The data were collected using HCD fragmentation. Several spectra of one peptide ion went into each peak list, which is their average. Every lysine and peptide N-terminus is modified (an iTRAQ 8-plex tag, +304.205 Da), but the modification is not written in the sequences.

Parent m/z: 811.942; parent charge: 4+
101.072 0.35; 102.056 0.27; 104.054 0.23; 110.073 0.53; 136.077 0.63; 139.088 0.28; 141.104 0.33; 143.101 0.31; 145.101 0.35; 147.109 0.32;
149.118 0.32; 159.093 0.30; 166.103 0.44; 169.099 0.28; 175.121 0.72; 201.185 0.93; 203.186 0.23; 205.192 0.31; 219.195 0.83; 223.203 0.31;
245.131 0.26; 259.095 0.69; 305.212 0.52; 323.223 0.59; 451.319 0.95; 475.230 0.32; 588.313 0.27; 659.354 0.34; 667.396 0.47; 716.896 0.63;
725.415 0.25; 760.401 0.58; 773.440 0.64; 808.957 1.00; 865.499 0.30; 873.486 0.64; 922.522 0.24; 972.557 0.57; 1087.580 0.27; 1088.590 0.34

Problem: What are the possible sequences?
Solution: {"FETERPSLPAIALNTDNVVLTAIANDR": 0.99}

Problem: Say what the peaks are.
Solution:
102.056,E immonium
175.121,y1
305.212,tag ion
475.230,y4
588.313,y5
659.354,y6
716.896,b10++
760.401,y7
773.440,b11++
808.957,b12++
865.499,b13++
873.486,y8
922.522,b14++
972.557,y9
1087.580,b17++

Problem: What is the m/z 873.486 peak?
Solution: It is y8 at m/z 873.486: the last 8 residues (LTAIANDR), charge 1+.

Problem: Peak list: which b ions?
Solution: b10, b11, b12, b13, b14 and b17.

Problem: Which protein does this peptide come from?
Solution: DnaA initiator-associating protein DiaA (diaA, P66817), residues 67 to 93.